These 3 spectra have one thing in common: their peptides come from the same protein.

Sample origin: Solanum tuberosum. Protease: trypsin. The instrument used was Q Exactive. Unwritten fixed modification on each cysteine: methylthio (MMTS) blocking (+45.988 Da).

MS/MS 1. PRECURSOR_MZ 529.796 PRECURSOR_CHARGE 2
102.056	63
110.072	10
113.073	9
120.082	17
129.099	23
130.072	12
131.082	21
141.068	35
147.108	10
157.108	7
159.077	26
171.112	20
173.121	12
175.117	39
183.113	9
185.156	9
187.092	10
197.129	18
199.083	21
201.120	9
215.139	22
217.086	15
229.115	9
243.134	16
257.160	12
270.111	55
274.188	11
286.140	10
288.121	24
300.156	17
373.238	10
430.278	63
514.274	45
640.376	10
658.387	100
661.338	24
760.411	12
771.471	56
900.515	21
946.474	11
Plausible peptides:
1. ASEIEVGVVR, 0.99
Ions assigned:
175.117	y1+
274.188	y2+
430.278	y4+
658.387	y6+
771.471	y7+
900.515	y8+
159.077	b2+
288.121	b3+
157.108	y1-H2O+
257.160	y2-NH3+
640.376	y6-H2O+
141.068	b2-H2O+
270.111	b3-H2O+
131.082	a2+
215.139	EI-CO internal
243.134	EI internal
286.140	EVG internal
102.056	E immonium
Further peaks fit a co-eluting peptide: LGEVFPGNAR, charge 2, m/z 530.28; its peaks: b2+ 171.112, b3+ 300.156, y5+ 514.274, y6+ 661.338, y7+ 760.411, y9+ 946.474

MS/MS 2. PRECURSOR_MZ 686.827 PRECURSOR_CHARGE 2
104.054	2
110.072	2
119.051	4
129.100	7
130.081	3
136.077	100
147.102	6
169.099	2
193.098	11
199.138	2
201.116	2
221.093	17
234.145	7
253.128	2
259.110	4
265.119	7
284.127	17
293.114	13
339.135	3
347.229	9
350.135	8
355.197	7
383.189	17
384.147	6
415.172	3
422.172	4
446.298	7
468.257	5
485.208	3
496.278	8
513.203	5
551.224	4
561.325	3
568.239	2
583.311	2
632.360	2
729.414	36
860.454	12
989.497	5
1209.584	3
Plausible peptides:
1. YGYEMPADVLSK, 0.99
Ions assigned:
234.145	y2+
347.229	y3+
446.298	y4+
561.325	y5+
632.360	y6+
729.414	y7+
860.454	y8+
989.497	y9+
1209.584	y11+
221.093	b2+
513.203	b4+
193.098	a2+
265.119	YE-CO internal
284.127	PAD internal
293.114	YE internal
350.135	GYE internal
496.278	PADVL internal
583.311	PADVLS internal
104.054	M immonium
136.077	Y immonium

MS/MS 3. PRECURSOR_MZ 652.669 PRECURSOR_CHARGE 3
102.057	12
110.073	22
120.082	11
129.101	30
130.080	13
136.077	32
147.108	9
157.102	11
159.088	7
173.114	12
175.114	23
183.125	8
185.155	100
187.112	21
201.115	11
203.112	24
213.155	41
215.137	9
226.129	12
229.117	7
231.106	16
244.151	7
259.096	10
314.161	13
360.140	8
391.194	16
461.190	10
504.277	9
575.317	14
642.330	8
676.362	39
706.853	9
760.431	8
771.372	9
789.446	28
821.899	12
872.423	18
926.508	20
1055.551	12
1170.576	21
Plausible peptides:
1. VLTTEEIDEHLTAISER, 0.99
Ions assigned:
391.194	y3+
504.277	y4+
575.317	y5+
676.362	y6+
789.446	y7+
926.508	y8+
1055.551	y9+
1170.576	y10+
642.330	y11++
706.853	y12++
771.372	y13++
821.899	y14++
872.423	y15++
360.140	TEE internal
461.190	TTEE internal
110.073	H immonium

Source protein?
Proteasome subunit alpha type (KY290_011454, A0ABQ7W3B0).

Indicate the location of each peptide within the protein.
YGYEMPADVLSK (105-116), ASEIEVGVVR (212-221), VLTTEEIDEHLTAISER (229-245).

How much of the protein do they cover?
Residues covered: 39; residues in the protein: 246; coverage: 16%.